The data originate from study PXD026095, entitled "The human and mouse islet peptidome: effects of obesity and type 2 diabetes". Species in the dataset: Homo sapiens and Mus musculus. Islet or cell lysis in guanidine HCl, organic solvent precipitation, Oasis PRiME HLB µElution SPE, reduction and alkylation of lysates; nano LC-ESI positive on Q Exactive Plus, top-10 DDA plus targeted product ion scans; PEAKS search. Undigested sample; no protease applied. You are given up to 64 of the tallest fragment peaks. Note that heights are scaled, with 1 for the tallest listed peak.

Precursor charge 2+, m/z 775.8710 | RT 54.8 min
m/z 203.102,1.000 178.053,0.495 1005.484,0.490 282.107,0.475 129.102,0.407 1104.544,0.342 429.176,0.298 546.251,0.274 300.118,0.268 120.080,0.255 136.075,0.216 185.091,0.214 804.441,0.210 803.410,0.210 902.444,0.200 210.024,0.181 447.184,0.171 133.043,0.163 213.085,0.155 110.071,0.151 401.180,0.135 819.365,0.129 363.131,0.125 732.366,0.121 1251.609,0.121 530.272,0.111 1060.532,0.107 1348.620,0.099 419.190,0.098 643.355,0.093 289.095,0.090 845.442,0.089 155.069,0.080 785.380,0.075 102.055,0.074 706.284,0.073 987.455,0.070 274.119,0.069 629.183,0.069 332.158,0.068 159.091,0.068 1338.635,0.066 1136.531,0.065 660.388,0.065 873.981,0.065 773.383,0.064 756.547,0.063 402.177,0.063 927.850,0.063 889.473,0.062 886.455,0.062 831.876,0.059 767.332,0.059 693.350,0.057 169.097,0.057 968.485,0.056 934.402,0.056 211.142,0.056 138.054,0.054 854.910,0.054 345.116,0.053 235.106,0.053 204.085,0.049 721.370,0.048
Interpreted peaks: 203.102 (y2+ +PS), 363.131 (y3+ +C(+57.02)), 732.366 (y7+), 845.442 (y8+ +L), 1005.484 (y9+ +C(+57.02)), 1104.544 (y10+ +V), 1251.609 (y11+ +F), 1338.635 (y12+ +S), 213.085 (b2+ +DP), 300.118 (b3+ +S), 447.184 (b4+ +F), 546.251 (b5+ +V), 706.284 (b6+ +C(+57.02)), 819.365 (b7+ +L), 1060.532 (b9+ +KI), 1348.620 (b12+ +GAC(+57.02)), 345.116 (y3-H2O+), 987.455 (y9-H2O+), 282.107 (b3-H2O+), 429.176 (b4-H2O+), 185.091 (a2+), 419.190 (a4+), 235.106 (int SF), 274.119 (int C(+57.02)L), 289.095 (int GAC(+57.02)), 332.158 (int PSF), 402.177 (int IGAC(+57.02)), 120.080 (imm(F)), 133.043 (imm(C(cam)))
Proposed sequence: DPSFVC(+57.02)LKIGAC(+57.02)PS
Estimated probability: 99%
Mods: carbamidomethylation on C6 and carbamidomethylation on C12 | Calculated mass: 1549.7269 Da | Precursor error: +0.4 ppm | Share of listed intensity explained: 59% | Protein: Prosaposin (PSAP, P07602) | Position in protein: 471-484 | Protein's organism: Homo sapiens | Residues whose order the peaks leave open: D1-P2, K8-I9, G10-A11, P13-S14